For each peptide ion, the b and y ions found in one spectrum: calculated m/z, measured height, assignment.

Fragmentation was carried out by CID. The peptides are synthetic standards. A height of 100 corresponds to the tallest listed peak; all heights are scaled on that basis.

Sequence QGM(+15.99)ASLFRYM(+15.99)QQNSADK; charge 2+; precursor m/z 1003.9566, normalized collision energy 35
907.445 ... 5% b(8) / 930.904 ... 100% b(16)++ /
939.927 ... 80% y(16)++ / 1217.544 ... 5% b(10)

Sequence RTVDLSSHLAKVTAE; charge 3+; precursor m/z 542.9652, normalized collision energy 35
219.098 ... 12% y(2) / 320.145 ... 5% y(3) /
336.687 ... 3% b(6)++ / 357.224 ... 3% b(3) /
366.219 ... 1% y(7)++ / 419.214 ... 5% y(4) /
434.748 ... 84% y(8)++ / 448.733 ... 79% b(8)++ /
472.251 ... 100% b(4) / 478.264 ... 13% y(9)++ /
505.275 ... 59% b(9)++ / 521.780 ... 11% y(10)++ /
547.309 ... 5% y(5) / 578.322 ... 74% y(11)++ /
585.336 ... 12% b(5) / 604.841 ... 26% b(11)++ /
618.346 ... 79% y(6) / 635.836 ... 2% y(12)++ /
654.375 ... 44% b(12)++ / 672.367 ... 21% b(6) /
685.370 ... 3% y(13)++ / 704.899 ... 23% b(13)++ /
731.430 ... 75% y(7) / 735.894 ... 3% y(14)++ /
740.418 ... 61% b(14)++ / 759.400 ... 46% b(7) /
868.489 ... 6% y(8) / 896.458 ... 11% b(8) /
955.521 ... 2% y(9) / 1009.543 ... 4% b(9) /
1080.580 ... 4% b(10)

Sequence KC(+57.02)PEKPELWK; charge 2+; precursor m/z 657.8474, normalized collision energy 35
289.133 ... 12% b(2) / 333.192 ... 3% y(2) /
446.276 ... 5% y(3) / 513.785 ... 6% y(8)++ /
515.228 ... 3% b(4) / 575.319 ... 1% y(4) /
584.795 ... 17% b(9)++ / 593.800 ... 100% y(9)++ /
643.323 ... 10% b(5) / 672.372 ... 6% y(5) /
800.466 ... 8% y(6) / 869.419 ... 5% b(7) /
929.509 ... 2% y(7) / 982.503 ... 3% b(8) /
1026.562 ... 53% y(8) / 1168.582 ... 5% b(9) /
1186.593 ... 6% y(9)

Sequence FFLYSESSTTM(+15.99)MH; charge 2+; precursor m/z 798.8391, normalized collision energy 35
287.117 ... 2% y(2) / 295.144 ... 29% b(2) /
362.144 ... 2% y(6)++ / 405.660 ... 2% y(7)++ /
408.228 ... 34% b(3) / 434.153 ... 13% y(3) /
470.181 ... 6% y(8)++ / 513.697 ... 4% y(9)++ /
535.200 ... 26% y(4) / 571.292 ... 14% b(4) /
595.229 ... 7% y(10)++ / 636.248 ... 26% y(5) /
651.771 ... 29% y(11)++ / 658.324 ... 10% b(5) /
723.280 ... 42% y(6) / 725.305 ... 22% y(12)++ /
787.366 ... 12% b(6) / 810.312 ... 44% y(7) /
874.398 ... 17% b(7) / 939.355 ... 39% y(8) /
961.430 ... 6% b(8) / 1026.387 ... 100% y(9) /
1062.478 ... 4% b(9) / 1163.526 ... 5% b(10) /
1189.450 ... 60% y(10) / 1302.534 ... 20% y(11) /
1441.601 ... 15% b(12)

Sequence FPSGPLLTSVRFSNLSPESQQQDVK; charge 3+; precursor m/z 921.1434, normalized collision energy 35
332.160 ... 2% b(3) / 361.208 ... 2% y(3) /
389.182 ... 4% b(4) / 416.712 ... 1% y(7)++ /
486.235 ... 2% b(5) / 489.267 ... 3% y(4) /
529.759 ... 15% y(9)++ / 573.275 ... 3% y(10)++ /
578.330 ... 5% b(11)++ / 599.319 ... 5% b(6) /
617.325 ... 3% y(5) / 629.817 ... 2% y(11)++ /
651.864 ... 2% b(12)++ / 686.839 ... 2% y(12)++ /
695.380 ... 4% b(13)++ / 712.403 ... 12% b(7) /
730.355 ... 4% y(13)++ / 745.384 ... 5% y(6) /
752.401 ... 8% b(14)++ / 803.889 ... 3% y(14)++ /
808.943 ... 13% b(15)++ / 813.451 ... 13% b(8) /
832.416 ... 15% y(7) / 852.459 ... 24% b(16)++ /
881.940 ... 6% y(15)++ / 900.986 ... 2% b(17)++ /
931.474 ... 2% y(16)++ / 961.458 ... 6% y(8) /
965.507 ... 14% b(18)++ / 974.990 ... 16% y(17)++ /
999.551 ... 6% b(10) / 1009.023 ... 4% b(19)++ /
1025.514 ... 69% y(18)++ / 1058.511 ... 59% y(9) /
1073.052 ... 7% b(20)++ / 1082.056 ... 35% y(19)++ /
1137.082 ... 13% b(21)++ / 1138.598 ... 7% y(20)++ /
1145.543 ... 21% y(10) / 1155.652 ... 4% b(11) /
1187.124 ... 61% y(21)++ / 1201.111 ... 4% b(22)++ /
1215.635 ... 47% y(22)++ / 1258.627 ... 100% y(11) /
1302.720 ... 2% b(12) / 1308.159 ... 12% b(24)++ /
1372.670 ... 8% y(12) / 1459.702 ... 6% y(13) /
1606.771 ... 2% y(14) / 1616.880 ... 4% b(15) /
1703.911 ... 5% b(16)

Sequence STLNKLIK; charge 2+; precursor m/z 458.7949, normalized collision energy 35
147.113 ... 30% y(1) / 189.087 ... 22% b(2) /
260.197 ... 20% y(2) / 272.658 ... 6% b(5)++ /
302.171 ... 6% b(3) / 308.213 ... 20% y(5)++ /
329.200 ... 4% b(6)++ / 364.755 ... 72% y(6)++ /
373.281 ... 35% y(3) / 385.742 ... 6% b(7)++ /
415.279 ... 46% y(7)++ / 416.214 ... 19% b(4) /
501.376 ... 17% y(4) / 544.309 ... 11% b(5) /
615.419 ... 72% y(5) / 657.393 ... 35% b(6) /
728.503 ... 100% y(6) / 770.477 ... 63% b(7) /
829.551 ... 2% y(7)

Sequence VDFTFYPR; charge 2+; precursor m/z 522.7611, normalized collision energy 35
175.119 ... 3% y(1) / 215.103 ... 27% b(2) /
272.172 ... 34% y(2) / 362.171 ... 21% b(3) /
415.713 ... 47% y(6)++ / 435.235 ... 88% y(3) /
463.219 ... 34% b(4) / 582.303 ... 100% y(4) /
610.287 ... 38% b(5) / 683.351 ... 56% y(5) /
773.350 ... 19% b(6) / 830.420 ... 90% y(6) /
870.403 ... 2% b(7) / 945.446 ... 10% y(7)

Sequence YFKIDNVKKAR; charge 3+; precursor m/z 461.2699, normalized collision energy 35
175.119 ... 5% y(1) / 246.156 ... 4% y(2) /
251.677 ... 3% y(4)++ / 301.211 ... 3% y(5)++ /
311.139 ... 7% b(2) / 358.232 ... 33% y(6)++ /
374.251 ... 17% y(3) / 391.198 ... 3% b(6)++ /
415.746 ... 7% y(7)++ / 439.234 ... 6% b(3) /
440.732 ... 4% b(7)++ / 472.288 ... 31% y(8)++ /
502.346 ... 12% y(4) / 504.779 ... 4% b(8)++ /
536.335 ... 100% y(9)++ / 552.318 ... 6% b(4) /
568.827 ... 3% b(9)++ / 601.414 ... 7% y(5) /
604.345 ... 6% b(10)++ / 609.870 ... 2% y(10)++ /
667.345 ... 5% b(5) / 715.457 ... 3% y(6) /
781.388 ... 2% b(6) / 830.484 ... 2% y(7) /
880.456 ... 3% b(7)